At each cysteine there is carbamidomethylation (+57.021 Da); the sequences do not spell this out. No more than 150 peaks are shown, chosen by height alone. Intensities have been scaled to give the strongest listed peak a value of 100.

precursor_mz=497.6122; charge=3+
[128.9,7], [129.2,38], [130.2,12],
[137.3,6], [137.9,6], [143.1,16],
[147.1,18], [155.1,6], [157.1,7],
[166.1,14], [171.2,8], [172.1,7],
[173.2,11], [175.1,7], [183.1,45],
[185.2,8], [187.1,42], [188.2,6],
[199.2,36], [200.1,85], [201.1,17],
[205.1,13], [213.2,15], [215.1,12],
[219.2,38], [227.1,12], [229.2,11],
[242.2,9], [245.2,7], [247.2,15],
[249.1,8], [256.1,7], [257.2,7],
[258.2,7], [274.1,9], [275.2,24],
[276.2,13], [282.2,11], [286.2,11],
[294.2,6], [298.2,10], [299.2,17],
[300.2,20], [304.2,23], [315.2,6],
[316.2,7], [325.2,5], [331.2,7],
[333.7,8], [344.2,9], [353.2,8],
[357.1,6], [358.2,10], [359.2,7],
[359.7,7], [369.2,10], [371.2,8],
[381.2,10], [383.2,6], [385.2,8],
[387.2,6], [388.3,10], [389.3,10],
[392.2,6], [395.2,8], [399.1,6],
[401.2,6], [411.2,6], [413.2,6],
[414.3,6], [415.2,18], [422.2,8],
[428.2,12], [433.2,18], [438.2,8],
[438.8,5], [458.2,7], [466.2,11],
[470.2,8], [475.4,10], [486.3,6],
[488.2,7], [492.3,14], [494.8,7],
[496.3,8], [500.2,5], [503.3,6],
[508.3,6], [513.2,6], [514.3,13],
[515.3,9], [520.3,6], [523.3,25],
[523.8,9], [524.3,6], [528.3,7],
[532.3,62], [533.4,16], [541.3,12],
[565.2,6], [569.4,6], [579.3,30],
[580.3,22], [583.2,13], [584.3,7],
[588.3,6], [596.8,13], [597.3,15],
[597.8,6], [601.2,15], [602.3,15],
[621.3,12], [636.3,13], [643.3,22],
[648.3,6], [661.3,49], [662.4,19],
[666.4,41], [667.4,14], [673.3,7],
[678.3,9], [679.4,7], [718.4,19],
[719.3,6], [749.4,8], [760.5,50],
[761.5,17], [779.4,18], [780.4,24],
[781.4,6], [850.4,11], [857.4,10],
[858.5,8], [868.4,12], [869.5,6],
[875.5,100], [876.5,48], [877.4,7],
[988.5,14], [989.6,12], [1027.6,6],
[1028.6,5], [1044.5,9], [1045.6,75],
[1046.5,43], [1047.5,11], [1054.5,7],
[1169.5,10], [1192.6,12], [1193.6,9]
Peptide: AQVFGIDVEGSLKK
Reliability: 0.99
PTMs: none
Chemical formula: C67H111N17O21
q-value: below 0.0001
From protein: Thioredoxin-disulfide reductase (Tery_1699, Q114W0)
Neutral mass: 1489.815 Da
Order not fixed by the main ion series: A1-Q2
Assignments: 129.2 is y_1-H2O, 147.1 is y_1, 200.1 is b_2, 257.2 is y_2-H2O, 275.2 is y_2, 282.2 is b_3-NH3, 299.2 is b_3, 331.2 is y_6++, 388.3 is y_3, 428.2 is b_4-H2O, 438.2 is y_8++, 475.4 is y_4, 494.8 is y_9++, 503.3 is b_5, 514.3 is y_5-H2O or y_10-H2O++, 523.3 is y_10++, 532.3 is y_5, 533.4 is y_5 isotope, 597.3 is y_11++, 661.3 is y_6, 662.4 is y_6 isotope, 760.5 is y_7, 761.5 is y_7 isotope, 875.5 is y_8, 876.5 is y_8 isotope, 988.5 is y_9, 1027.6 is y_10-H2O, 1045.6 is y_10, 1046.5 is y_10 isotope, 1192.6 is y_11, 1193.6 is y_11 isotope

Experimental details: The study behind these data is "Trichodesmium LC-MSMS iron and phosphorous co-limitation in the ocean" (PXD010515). The sample material stems from Trichodesmium erythraeum IMS101. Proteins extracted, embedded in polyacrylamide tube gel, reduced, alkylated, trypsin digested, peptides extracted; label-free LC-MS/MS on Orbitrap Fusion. The sample: strain: IMS101. Enzyme: trypsin. Data acquired on Orbitrap Fusion. Fragment tolerance: 0.5 m/z.